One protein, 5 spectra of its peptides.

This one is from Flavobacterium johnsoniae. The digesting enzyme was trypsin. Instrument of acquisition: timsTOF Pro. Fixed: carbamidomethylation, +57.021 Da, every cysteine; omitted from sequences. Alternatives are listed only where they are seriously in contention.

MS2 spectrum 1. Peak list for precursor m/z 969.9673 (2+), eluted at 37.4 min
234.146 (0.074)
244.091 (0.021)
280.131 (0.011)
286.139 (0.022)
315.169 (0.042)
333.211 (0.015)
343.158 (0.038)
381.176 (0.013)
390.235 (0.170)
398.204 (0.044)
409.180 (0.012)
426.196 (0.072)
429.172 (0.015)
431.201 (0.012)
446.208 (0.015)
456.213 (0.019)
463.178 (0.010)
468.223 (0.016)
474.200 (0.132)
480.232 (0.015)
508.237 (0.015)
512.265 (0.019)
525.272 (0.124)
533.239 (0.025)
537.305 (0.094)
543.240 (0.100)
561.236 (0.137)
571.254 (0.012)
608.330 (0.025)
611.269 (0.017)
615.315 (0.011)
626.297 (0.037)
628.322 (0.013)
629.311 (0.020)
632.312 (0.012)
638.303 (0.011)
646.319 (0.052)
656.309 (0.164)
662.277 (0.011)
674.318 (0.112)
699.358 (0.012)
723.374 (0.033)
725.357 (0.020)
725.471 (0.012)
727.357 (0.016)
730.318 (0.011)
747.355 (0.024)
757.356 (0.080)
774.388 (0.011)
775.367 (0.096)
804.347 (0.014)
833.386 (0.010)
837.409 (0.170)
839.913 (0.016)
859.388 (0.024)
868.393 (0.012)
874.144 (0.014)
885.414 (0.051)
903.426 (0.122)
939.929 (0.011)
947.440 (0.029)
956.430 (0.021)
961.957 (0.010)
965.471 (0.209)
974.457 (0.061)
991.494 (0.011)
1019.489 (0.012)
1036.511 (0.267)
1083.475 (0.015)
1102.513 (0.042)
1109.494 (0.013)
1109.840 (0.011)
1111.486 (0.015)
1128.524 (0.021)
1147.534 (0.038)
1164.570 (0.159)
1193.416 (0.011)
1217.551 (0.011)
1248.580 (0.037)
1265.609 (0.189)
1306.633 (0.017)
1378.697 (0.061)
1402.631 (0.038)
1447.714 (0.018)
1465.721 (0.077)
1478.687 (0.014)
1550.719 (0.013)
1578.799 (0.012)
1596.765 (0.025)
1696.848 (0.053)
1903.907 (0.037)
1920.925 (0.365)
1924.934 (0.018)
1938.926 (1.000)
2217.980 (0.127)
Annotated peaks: y2 +SK at 234.146, y3 +V at 333.211, y4 +G at 390.235, y5 +F at 537.305, y6 +A at 608.330, y7 +D at 723.374, y8 +N at 837.409, y9 +Q at 965.471, y10 +A at 1036.511, y11 +Q at 1164.570, y12 +T at 1265.609, y13 +L at 1378.697, y14 +S at 1465.721, y15 +M at 1596.765, b3 +GGE at 244.091, b4 +V at 343.158, b5 +M at 474.200, b6 +S at 561.236, b7 +L at 674.318, b8 +T at 775.367, b9 +Q at 903.426, b10 +A at 974.457, b11 +Q at 1102.513, b14 +NDA at 1402.631, y9-18 at 947.440, y10-17 at 1019.489, y11-17 at 1147.534, y12-17 at 1248.580, y14-18 at 1447.714, y16-17^2 at 839.913, b7-18 at 656.309, b8-18 at 757.356, b9-18 at 885.414, a4 at 315.169, a5 at 446.208, a6 at 533.239, a7 at 646.319, parent at 1938.926, int. GEV at 286.139, int. AQND at 429.172
Proposed peptide: GGEVMSLTQAQNDAFGVSK, very high, 99%

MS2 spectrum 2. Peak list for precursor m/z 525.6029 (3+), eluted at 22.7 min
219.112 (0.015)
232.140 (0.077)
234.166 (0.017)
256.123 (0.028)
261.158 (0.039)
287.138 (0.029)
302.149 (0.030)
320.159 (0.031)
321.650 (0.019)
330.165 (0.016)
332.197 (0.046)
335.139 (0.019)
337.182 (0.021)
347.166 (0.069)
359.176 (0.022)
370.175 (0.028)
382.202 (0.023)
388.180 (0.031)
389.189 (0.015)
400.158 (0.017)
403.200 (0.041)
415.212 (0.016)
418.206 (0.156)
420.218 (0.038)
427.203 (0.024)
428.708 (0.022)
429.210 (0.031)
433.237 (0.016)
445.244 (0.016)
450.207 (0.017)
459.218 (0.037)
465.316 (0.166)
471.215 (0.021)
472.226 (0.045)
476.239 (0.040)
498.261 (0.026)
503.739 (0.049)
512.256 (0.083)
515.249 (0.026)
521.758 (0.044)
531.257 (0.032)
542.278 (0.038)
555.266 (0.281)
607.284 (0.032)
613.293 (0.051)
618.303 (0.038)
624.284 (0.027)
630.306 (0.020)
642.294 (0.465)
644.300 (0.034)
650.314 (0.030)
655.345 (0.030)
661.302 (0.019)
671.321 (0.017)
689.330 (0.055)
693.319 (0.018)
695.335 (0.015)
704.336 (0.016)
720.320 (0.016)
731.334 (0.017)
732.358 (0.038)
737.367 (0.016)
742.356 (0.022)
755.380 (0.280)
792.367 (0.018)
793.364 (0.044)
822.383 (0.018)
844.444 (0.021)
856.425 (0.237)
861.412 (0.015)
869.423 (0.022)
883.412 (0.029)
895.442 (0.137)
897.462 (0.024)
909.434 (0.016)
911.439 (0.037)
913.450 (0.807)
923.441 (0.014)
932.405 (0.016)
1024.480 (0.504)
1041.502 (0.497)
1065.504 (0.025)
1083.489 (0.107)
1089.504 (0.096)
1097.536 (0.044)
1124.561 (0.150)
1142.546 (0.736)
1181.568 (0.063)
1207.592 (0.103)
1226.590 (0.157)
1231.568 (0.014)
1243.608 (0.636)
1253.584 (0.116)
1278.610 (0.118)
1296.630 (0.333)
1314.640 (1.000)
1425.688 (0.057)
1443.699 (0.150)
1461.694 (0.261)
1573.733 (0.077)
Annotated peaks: y2 +GR at 232.140, y3 +N(deam) at 347.166, y4 +A at 418.206, y5 +H at 555.266, y6 +S at 642.294, y6^2 at 321.650, y7 +L at 755.380, y8 +T at 856.425, y9 +G at 913.450, y10 +Q at 1041.502, y11 +T at 1142.546, y12 +T at 1243.608, y13 +A at 1314.640, y14 +F at 1461.694, b2 +IF at 261.158, b3 +A at 332.197, b4 +T at 433.237, y6-18 at 624.284, y7-18 at 737.367, y9-18 at 895.442, y10-17 at 1024.480, y10-18^2 at 512.256, y11-18 at 1124.561, y12-17 at 1226.590, y12-18^2 at 613.293, y13-18 at 1296.630, y14-18 at 1443.699, int. FA at 219.112, int. FAT-18 at 302.149, int. FAT at 320.159, int. TTQG at 388.180
Proposed peptide: IFATTQGTLSHAN(deam)GR, very high, 99%

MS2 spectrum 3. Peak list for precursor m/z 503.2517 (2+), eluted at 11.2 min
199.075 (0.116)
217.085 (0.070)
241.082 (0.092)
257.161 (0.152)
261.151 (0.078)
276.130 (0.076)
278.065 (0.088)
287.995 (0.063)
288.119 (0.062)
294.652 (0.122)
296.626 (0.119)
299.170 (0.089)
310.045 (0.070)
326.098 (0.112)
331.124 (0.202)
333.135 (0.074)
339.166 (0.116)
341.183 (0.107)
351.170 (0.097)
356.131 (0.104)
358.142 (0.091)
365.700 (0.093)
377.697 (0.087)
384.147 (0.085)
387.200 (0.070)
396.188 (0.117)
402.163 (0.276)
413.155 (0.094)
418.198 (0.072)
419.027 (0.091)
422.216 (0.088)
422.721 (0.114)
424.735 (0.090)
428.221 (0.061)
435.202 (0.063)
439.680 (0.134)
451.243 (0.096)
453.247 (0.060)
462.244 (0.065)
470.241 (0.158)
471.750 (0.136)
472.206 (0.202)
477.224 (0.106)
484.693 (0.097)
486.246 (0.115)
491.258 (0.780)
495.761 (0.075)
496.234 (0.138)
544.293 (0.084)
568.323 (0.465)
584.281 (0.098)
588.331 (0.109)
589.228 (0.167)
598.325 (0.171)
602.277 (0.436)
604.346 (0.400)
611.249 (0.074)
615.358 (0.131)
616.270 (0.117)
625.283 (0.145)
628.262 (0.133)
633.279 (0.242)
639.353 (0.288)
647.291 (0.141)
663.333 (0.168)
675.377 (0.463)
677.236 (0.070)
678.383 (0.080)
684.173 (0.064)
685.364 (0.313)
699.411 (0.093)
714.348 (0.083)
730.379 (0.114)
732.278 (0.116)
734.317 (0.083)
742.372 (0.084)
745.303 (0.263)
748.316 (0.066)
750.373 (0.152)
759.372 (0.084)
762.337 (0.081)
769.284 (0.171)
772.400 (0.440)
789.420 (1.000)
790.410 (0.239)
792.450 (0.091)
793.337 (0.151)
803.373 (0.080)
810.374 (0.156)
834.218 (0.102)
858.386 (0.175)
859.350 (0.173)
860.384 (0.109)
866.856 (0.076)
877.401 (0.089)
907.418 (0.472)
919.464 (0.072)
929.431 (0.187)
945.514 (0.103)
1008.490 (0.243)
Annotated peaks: y4 at 491.258, y5 +L at 604.346, y6 +A at 675.377, y7 +N at 789.420, b2 +SE at 217.085, b3 +N at 331.124, b4 +A at 402.163, b6 +LS at 602.277, y3-17 at 387.200, y7-17 at 772.400, b2-18 at 199.075, b4-18 at 384.147, int. NAL at 299.170
Proposed peptide: SENALSTQR, very high, 98%

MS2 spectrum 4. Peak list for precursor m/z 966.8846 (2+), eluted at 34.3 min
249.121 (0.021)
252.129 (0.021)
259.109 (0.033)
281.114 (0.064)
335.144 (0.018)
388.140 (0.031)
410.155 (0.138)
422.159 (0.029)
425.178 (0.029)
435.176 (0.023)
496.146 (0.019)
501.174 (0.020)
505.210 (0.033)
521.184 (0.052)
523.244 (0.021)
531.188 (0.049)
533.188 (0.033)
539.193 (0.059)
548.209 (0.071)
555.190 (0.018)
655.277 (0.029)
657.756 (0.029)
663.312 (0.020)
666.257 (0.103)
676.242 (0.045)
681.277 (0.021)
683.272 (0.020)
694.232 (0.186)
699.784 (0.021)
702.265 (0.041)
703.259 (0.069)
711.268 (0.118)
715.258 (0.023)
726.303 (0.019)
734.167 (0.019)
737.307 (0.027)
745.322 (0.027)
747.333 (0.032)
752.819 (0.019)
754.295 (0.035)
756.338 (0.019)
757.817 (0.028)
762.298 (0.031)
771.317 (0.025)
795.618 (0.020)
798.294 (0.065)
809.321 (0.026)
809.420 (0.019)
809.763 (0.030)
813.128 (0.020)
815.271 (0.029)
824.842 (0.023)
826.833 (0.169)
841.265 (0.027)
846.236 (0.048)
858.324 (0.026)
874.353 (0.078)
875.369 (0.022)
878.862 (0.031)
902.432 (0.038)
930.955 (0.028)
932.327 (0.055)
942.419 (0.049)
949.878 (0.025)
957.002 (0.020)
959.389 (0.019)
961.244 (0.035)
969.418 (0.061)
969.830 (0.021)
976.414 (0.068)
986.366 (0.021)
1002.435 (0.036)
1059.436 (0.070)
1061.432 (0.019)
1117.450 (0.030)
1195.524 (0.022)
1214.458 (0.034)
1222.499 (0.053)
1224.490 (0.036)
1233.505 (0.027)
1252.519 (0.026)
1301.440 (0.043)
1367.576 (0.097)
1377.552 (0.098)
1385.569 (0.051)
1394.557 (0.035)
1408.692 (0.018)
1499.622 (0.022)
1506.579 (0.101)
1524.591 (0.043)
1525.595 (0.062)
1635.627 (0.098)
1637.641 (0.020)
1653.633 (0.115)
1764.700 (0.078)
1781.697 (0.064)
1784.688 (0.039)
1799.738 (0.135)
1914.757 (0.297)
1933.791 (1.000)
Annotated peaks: y2 +FD at 281.114, y3 +E at 410.155, y4 +E at 539.193, y5 +Y at 702.265, y8 +KDN at 1059.436, y9 +Y at 1222.499, y10 +Y at 1385.569, y11 +N at 1499.622, b5 at 548.209, b6 +Y at 711.268, b7 +Y at 874.353, b8 +K at 1002.435, b9 +D at 1117.450, b11 +NY at 1394.557, b12^2 +E at 762.298, b13^2 +E at 826.833, b14 +F at 1799.738, y4-18 at 521.184, y6-18 at 798.294, b5-17 at 531.188, b10-17 at 1214.458, b11-17 at 1377.552, b12-17 at 1506.579, b13-17 at 1635.627, b14-18 at 1781.697, int. YEE at 422.159
Proposed peptide: GNDFNYYKDNYEEFD, very high, 99%

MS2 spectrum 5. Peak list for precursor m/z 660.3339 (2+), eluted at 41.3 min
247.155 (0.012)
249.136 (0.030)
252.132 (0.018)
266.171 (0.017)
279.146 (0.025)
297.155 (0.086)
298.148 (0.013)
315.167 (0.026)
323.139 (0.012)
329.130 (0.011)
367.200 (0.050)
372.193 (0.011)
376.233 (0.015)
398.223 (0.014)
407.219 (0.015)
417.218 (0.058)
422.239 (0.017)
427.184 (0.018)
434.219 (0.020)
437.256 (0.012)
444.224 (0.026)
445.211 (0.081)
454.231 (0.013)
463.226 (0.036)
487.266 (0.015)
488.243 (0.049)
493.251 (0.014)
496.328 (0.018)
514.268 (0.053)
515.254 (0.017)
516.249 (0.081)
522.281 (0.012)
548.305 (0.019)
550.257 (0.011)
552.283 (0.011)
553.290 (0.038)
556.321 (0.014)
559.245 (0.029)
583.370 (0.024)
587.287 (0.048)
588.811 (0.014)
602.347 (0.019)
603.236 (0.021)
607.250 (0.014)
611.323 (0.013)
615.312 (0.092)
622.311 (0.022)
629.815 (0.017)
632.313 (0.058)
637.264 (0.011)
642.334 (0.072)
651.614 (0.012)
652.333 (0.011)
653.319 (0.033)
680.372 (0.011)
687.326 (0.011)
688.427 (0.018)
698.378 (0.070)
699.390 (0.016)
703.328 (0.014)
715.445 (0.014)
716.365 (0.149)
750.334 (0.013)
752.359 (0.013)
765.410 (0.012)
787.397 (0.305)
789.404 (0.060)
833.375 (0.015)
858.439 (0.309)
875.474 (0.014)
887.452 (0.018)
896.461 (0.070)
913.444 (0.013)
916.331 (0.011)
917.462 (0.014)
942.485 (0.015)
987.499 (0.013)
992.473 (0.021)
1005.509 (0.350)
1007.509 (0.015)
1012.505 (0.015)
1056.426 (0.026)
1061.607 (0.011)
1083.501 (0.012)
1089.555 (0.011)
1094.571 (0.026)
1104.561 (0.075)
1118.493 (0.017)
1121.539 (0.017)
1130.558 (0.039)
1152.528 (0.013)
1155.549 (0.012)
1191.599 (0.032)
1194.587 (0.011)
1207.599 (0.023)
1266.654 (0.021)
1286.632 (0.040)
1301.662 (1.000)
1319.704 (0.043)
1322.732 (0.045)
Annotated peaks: y3 +GYK at 367.200, y4 +F at 514.268, y5 +T at 615.312, y6 +T at 716.365, y7 +A at 787.397, y8 +A at 858.439, y9 +F at 1005.509, y10 +V at 1104.561, y11 +S at 1191.599, b3 +QSV at 315.167, y9-18 at 987.499, b3-18 at 297.155, b4-18 at 444.224, b4-17 at 445.211, b5-18 at 515.254, b5-17 at 516.249, b6-17 at 587.287, b10-18 at 992.473, b11-18 at 1155.549
Proposed peptide: QSVFAATTFGYK, very high, 99%

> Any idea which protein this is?
TonB-linked outer membrane protein, SusC/RagA family (SAMN05444388_10228, A0A1M5IBV6).

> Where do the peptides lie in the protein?
GNDFNYYKDNYEEFD (394-408), IFATTQGTLSHANGR (477-491), SENALSTQR (494-502), QSVFAATTFGYK (575-586), GGEVMSLTQAQNDAFGVSK (866-884).

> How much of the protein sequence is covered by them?
Covered: 70 of 1010 residues = 7%.